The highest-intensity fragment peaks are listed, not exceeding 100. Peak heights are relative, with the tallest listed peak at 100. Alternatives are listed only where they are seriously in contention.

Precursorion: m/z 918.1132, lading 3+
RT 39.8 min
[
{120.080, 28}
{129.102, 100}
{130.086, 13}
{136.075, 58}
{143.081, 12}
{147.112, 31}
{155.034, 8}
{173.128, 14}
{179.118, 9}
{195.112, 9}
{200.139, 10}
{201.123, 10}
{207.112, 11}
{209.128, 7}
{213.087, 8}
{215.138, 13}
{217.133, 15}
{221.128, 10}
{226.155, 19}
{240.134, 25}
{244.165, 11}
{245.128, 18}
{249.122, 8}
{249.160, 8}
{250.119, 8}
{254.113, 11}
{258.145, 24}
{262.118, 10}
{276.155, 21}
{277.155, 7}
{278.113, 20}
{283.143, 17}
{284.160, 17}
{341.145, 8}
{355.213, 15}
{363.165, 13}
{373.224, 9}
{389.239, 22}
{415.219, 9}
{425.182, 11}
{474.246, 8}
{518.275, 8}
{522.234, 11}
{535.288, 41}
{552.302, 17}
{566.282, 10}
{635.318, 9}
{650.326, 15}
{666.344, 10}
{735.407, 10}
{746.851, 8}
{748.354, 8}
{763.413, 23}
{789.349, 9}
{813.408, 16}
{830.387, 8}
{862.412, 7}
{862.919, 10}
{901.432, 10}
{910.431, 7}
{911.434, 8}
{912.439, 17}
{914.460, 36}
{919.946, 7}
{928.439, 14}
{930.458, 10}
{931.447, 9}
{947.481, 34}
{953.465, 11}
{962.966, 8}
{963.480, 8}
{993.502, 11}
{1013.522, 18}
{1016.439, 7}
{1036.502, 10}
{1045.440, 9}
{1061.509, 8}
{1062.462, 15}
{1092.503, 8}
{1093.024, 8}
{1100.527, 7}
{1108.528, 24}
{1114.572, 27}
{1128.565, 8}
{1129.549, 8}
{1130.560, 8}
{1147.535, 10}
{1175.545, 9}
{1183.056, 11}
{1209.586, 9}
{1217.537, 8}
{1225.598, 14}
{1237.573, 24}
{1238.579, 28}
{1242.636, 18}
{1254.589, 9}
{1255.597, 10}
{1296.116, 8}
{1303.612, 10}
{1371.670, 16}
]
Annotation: no ion series assigned
What it could be: not identified
Precursor neutral mass: 2751.318 Da

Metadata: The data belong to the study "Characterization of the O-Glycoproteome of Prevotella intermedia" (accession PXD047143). The sample material stems from Prevotella intermedia ATCC 25611 = DSM 20706. Recorded for this sample: strain: ATCC 25611. Enzyme: trypsin. The mass spectrometer was Orbitrap Fusion Lumos.